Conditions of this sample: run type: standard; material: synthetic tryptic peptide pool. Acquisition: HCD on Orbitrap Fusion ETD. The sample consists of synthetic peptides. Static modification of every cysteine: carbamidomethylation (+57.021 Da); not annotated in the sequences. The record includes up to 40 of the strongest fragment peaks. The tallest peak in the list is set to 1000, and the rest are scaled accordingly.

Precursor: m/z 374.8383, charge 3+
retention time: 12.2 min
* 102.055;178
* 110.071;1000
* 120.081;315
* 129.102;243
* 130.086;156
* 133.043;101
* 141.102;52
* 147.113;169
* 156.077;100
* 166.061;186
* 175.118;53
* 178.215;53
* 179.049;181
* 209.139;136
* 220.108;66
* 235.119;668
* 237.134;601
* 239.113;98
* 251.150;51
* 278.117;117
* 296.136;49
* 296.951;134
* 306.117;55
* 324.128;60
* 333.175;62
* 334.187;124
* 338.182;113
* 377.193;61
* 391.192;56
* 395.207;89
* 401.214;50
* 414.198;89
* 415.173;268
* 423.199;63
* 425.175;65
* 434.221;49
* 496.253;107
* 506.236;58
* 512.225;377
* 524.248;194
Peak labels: y1 +C at 179.05, y2 +V at 278.12, y3 +H at 415.17, y4 +P at 512.23, b2 +VH at 237.13, b3 +T at 338.18, b4 +G at 395.21, b5 +E at 524.25, b8++ +SPH at 423.20, b4-H2O at 377.19, b5-H2O at 506.24, b8-H2O++ at 414.20, a2 at 209.14, a5 at 496.25, internal PH at 235.12, internal HT at 239.11, internal HTG at 296.14, internal PHV at 334.19, internal HTGE at 425.18, E immonium at 102.06, H immonium at 110.07, C(cam) immonium at 133.04
Peptide call: VHTGESPHVC
How sure: 99%
Calculated mass: 1121.4924 Da; Precursor error: +0.6 ppm; Share of listed intensity explained: 71%; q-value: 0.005; Neutral mass: 1121.493 Da; Specificity: one end was not made by the enzyme